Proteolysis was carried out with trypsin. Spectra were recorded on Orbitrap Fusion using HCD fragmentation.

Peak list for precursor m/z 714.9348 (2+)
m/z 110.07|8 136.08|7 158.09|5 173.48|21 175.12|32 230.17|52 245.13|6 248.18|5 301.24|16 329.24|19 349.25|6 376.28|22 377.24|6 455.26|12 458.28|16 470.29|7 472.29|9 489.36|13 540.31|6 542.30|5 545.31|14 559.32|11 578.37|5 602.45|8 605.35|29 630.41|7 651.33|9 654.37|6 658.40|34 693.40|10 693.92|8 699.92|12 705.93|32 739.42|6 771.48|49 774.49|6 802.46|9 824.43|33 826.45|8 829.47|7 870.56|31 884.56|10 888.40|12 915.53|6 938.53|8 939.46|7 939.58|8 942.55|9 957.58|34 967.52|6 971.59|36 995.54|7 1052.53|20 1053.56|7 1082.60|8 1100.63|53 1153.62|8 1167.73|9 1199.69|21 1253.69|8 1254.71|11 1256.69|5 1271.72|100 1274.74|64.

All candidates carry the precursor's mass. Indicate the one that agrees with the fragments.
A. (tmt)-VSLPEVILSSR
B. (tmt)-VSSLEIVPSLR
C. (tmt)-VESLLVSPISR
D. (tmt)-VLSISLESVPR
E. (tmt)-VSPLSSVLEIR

Select C ((tmt)-VESLLVSPISR). Matched b and y ion counts: 4 for A, 5 for B, 14 for C, 4 for D and 3 for E.

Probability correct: 0.99
Annotated peaks: 158.09 y1-NH3, 175.12 y1, 230.17 tag ion, 245.13 y2-NH3, 301.24 a1, 329.24 b1, 377.24 y7-H2O²⁺, 455.26 y4-NH3, 458.28 b2, 472.29 y4, 542.30 y5-NH3, 545.31 b3, 559.32 y5, 630.41 a4, 658.40 b4, 705.93 precursor-H2O²⁺, 771.48 b5, 870.56 b6, 884.56 y8, 939.58 b7-H2O, 957.58 b7, 971.59 y9, 1100.63 y10, 1167.73 b9